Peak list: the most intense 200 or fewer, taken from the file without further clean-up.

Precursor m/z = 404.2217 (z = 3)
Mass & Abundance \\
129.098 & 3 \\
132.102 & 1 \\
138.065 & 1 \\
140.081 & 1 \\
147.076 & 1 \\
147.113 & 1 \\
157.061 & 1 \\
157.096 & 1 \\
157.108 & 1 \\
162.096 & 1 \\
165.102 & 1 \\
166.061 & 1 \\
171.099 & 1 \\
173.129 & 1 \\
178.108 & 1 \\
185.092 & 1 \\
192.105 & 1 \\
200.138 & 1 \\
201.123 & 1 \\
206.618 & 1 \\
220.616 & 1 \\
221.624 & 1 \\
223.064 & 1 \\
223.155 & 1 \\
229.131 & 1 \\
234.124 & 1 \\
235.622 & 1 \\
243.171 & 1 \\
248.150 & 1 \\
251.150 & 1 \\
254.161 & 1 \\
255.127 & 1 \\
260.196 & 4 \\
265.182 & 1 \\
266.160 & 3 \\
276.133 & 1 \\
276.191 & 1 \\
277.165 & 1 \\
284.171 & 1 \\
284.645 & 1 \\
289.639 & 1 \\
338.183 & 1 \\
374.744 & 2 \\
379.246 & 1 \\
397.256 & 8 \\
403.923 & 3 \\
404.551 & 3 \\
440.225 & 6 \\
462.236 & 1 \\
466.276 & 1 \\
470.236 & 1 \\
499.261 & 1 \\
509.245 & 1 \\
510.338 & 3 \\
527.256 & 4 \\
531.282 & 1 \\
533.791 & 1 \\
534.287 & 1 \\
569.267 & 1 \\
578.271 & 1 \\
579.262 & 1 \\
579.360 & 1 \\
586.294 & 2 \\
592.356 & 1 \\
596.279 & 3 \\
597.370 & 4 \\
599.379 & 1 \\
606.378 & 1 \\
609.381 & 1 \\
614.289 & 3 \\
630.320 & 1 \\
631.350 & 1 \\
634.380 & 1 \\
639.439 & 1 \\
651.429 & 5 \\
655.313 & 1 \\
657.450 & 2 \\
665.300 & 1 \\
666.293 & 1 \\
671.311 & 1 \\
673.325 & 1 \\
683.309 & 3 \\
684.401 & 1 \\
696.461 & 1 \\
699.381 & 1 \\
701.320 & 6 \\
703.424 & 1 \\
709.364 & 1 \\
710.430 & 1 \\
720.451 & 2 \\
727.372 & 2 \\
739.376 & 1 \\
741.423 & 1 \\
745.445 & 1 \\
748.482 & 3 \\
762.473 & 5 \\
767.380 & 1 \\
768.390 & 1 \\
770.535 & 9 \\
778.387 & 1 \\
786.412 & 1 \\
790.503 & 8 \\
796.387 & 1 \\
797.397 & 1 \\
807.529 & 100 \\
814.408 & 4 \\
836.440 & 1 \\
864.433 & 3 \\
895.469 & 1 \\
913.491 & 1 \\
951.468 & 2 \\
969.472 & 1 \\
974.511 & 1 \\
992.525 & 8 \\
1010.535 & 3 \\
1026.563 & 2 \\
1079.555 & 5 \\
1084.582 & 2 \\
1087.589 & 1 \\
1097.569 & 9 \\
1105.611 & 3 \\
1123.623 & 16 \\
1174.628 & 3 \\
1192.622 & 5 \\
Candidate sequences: {"SPREGSSLHKL": 0.99}
Modifications: none; Calculated mass: 1209.6466 Da; Bonds covered: 10 of 10; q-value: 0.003; Protein match: Peroxisome proliferator-activated receptor gamma coactivator-related protein 1 (PPRC1, Q5VV67); Taxon: Homo sapiens; Precursor neutral mass: 1209.643 Da; Order not fixed by the main ion series: none
Annotation: 132.102 is y1+, 260.196 is y2+, 397.256 is y3+, 510.338 is y4+, 597.370 is y5+, 684.401 is y6+, 741.423 is y7+, 1026.563 is y9+, 1123.623 is y10+, 185.092 is b2+, 171.099 is b3++, 470.236 is b4+, 235.622 is b4++, 527.256 is b5+, 614.289 is b6+, 701.320 is b7+, 814.408 is b8+, 951.468 is b9+, 1079.555 is b10+, 243.171 is y2-NH3+, 379.246 is y3-H2O+, 579.360 is y5-H2O+, 1105.611 is y10-H2O+, 162.096 is b3-H2O++, 509.245 is b5-H2O+, 255.127 is b5-H2O++, 596.279 is b6-H2O+, 683.309 is b7-H2O+, 796.387 is b8-H2O+, 531.282 is b10-H2O++, 157.096 is a2+, 499.261 is a5+, 586.294 is a6+, 673.325 is a7+, 786.412 is a8+, 338.183 is internal SLH, 440.225 is internal PREG, 466.276 is internal SLHK, 797.397 is b8-H2O+ isotope

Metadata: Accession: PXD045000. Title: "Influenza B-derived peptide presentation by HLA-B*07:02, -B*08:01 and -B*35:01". Sample source (organism): Homo sapiens. Sample conditions: strain: C1R.B*07:02; material: B-lymphoblastoid cells; genotype: transfected with HLA-B*07:02; treatment: uninfected; extract: HLA class I peptides immunopurified with W6/32 antibody; fraction: pool 9. The analysis was done without digesting the sample with a protease. Spectrometer: Q Exactive.